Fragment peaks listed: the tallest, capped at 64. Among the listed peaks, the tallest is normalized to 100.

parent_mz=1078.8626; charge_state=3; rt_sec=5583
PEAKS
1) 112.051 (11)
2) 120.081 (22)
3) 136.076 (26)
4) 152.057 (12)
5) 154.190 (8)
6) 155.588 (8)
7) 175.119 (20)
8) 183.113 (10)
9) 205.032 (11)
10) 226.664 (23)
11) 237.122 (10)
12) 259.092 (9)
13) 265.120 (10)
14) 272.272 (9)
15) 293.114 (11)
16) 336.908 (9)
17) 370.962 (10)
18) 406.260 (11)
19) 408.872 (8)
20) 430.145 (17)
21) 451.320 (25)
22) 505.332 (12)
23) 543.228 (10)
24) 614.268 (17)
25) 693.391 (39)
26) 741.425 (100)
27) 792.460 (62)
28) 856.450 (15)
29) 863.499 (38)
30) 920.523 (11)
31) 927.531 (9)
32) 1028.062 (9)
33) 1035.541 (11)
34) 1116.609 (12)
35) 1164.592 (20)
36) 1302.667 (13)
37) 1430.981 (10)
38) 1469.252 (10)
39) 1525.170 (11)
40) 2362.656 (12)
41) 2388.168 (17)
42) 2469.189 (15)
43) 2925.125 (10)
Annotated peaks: 175.119 [y1 +R], 741.425 [y6], 856.450 [y7 +D], 1116.609 [y9 +LF], 1302.667 [y11 +AD], 406.260 [b1 +[TMTpro]-T], 505.332 [b2 +V], 693.391 [b4 +GM], 792.460 [b5 +V], 863.499 [b6 +A], 920.523 [b7 +G], 1035.541 [b8 +D], 1164.592 [b9 +E], 237.122 [TY-CO internal], 259.092 [EE internal], 265.120 [TY internal], 293.114 [YE internal], 120.081 [F immonium], 136.076 [Y immonium]
Likeliest peptide: [TMTpro]-TVGMVAGDEETYEVFADLFDPVIQER [firm]
Modified residues: a TMTpro tag on the N-terminus
Molecular formula: C138[13C]7H221N31[15N]2O48S
Monoisotopic mass: 3233.5763 Da
Precursor error: -3.2 ppm
Explained intensity: 61%
Bond coverage: 13 of 25
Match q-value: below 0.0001
Precursor neutral mass: 3233.566 Da
Residues whose order the peaks leave open: G3-M4, E10-F15, A16-D17, L18-F19, P21-E25

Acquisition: Origin (species): Homo sapiens. Sample conditions: strain: LNCaP; material: nuclear lysate. Digested with trypsin. Instrument and fragmentation method: Orbitrap Exploris 480, HCD.